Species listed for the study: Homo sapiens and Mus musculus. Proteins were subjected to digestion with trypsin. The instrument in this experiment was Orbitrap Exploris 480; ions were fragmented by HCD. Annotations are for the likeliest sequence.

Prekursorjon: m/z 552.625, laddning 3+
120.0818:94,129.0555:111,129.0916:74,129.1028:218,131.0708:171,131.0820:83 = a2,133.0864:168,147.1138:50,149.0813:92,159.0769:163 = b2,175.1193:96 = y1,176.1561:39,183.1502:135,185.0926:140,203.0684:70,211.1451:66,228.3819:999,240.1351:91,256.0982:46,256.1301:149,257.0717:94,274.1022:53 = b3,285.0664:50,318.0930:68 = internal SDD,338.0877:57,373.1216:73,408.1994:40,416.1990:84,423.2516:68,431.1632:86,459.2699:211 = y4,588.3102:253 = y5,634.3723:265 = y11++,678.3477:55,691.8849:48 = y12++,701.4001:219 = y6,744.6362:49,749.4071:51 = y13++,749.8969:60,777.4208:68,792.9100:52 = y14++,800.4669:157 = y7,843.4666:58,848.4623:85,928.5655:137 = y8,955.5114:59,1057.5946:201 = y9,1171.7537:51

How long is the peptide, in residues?
The peptide has 15 residues.

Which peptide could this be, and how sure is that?
ASDDPIEKVIEGINR (0.99)

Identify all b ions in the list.
b2 and b3.

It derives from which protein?
Suprabasin (SBSN, Q6UWP8, Homo sapiens), residues 24 to 38.

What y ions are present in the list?
y1, y4, y5, y6, y7, y8, y9, y11, y12, y13 and y14.